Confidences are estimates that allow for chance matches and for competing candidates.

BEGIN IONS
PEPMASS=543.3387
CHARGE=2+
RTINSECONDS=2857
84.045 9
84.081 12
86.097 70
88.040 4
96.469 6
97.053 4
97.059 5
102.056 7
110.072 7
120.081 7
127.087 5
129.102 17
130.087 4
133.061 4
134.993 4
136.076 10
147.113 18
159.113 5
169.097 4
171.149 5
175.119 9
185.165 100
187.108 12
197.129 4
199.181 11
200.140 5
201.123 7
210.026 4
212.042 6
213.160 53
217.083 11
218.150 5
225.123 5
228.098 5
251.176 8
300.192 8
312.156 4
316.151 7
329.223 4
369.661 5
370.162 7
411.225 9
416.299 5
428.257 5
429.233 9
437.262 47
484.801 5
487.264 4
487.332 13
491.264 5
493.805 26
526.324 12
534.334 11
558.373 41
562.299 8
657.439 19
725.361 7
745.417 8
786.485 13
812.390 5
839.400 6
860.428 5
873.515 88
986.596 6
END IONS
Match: VLSEVAALRK, 99%
Modifications: none
Cleavages seen: 8 of 9
From protein: Eef-1B.2 (WBGene00098222, A0A2A6C6J8)
Position in protein: 76-85
Species: Pristionchus pacificus
Measured neutral mass: 1084.663 Da
Assignments: 147.113 y1; 416.299 y3; 487.332 y4; 558.373 y5; 657.439 y6; 329.223 y6++; 786.485 y7; 873.515 y8; 437.262 y8++; 986.596 y9; 493.805 y9++; 213.160 b2; 300.192 b3; 429.233 b4; 129.102 y1-H2O; 130.087 y1-NH3; 428.257 y8-H2O++; 484.801 y9-H2O++; 411.225 b4-H2O; 185.165 a2; 534.334 precursor-H2O++; 201.123 int LS; 217.083 int SE; 316.151 int SEV; 84.045 imm(E-H2O); 84.081 imm(K-NH3); 86.097 imm(L/I); 102.056 imm(E)

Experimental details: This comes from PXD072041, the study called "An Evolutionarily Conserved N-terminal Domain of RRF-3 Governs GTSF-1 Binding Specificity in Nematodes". Species in the dataset: Caenorhabditis briggsae and Pristionchus pacificus. The sample: material: whole animals (gravid adults); genotype: wild type; treatment: IgG control (rabbit IgG); time: adult; extract: immunoprecipitation. Digested with trypsin. The fragmentation method was HCD, and the measurements were made on Q Exactive Plus.